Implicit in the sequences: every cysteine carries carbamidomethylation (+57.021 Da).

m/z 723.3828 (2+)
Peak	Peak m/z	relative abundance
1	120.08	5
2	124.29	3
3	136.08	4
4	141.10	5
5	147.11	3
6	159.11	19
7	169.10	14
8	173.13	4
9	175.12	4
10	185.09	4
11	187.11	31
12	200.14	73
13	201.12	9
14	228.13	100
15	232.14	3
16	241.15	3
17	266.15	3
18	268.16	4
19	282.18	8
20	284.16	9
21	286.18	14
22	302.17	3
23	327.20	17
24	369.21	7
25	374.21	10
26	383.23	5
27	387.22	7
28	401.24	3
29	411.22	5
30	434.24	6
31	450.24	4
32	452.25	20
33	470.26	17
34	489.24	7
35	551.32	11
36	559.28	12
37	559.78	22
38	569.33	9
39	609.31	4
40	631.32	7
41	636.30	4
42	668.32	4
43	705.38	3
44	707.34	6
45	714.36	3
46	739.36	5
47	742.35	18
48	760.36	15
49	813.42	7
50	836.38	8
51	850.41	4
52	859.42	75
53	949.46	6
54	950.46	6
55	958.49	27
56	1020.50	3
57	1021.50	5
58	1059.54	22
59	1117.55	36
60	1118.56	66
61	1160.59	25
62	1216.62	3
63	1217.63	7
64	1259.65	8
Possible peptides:
1) SVVTTVVT[Formyl]AADAAGR (0.90)
PTMs: formylation on T8
Elemental formula: C60H104N18O23
Error: -0.8 ppm
Bond coverage: 11 of 14
Precursor neutral mass: 1444.751 Da
Stretches of unproven order: S1-V2
Peak annotations: 159.11 [a_2] | 169.10 [b_2-H2O] | 175.12 [y_1] | 187.11 [b_2] | 232.14 [y_2] | 268.16 [b_3-H2O] | 284.16 [int. VTT-H2O] | 286.18 [b_3] | 302.17 [int. VTT] | 369.21 [b_4-H2O] | 374.21 [y_4] | 387.22 [b_4] | 470.26 [b_5-H2O] | 489.24 [y_5] | 569.33 [b_6-H2O] | 631.32 [y_7] | 742.35 [y_8-H2O] | 760.36 [y_8] | 859.42 [y_9] | 958.49 [y_10] | 1059.54 [y_11] | 1160.59 [y_12] | 1259.65 [y_13]

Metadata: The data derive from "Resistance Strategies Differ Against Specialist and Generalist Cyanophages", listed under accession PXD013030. Sample conditions: organism: Synechococcus; treatment: uninfected. Peptides were produced with trypsin as the protease. MS/MS on Q Exactive, fragmentation by HCD.